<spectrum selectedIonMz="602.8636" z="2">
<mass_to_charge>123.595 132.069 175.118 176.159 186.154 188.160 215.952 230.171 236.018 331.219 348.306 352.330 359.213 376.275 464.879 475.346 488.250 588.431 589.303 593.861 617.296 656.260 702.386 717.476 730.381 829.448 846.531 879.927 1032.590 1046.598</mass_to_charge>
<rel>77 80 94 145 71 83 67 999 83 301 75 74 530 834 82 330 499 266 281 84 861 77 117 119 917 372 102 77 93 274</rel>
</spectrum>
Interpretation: (+229.16)-ASDNLVK(+229.16)
Probability: 30%
Could also be: WTSLELVK(+229.16) [30%]
More than one peptide fits the precursor and some of the fragments.
Interpreted peaks (first sequence): y1 at 376.28, y2 at 475.35, y3 at 588.43, b5 at 730.38, b6 at 829.45, prec-H2O++ at 593.86, tag ion at 230.17

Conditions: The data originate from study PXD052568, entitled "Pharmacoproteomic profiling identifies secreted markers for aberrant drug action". Species of origin: Homo sapiens. The study profiled the effects of 46 drugs and 8 tool compounds with different levels of liver-injury concern on the secretome of HepaRG hepatocyte-like cells, using TMT-based proteomics. Intracellular thermal proteome profiling was used to link dysregulated mechanisms to extracellular markers. The sample: strain: HepaRG. The digesting enzyme was trypsin.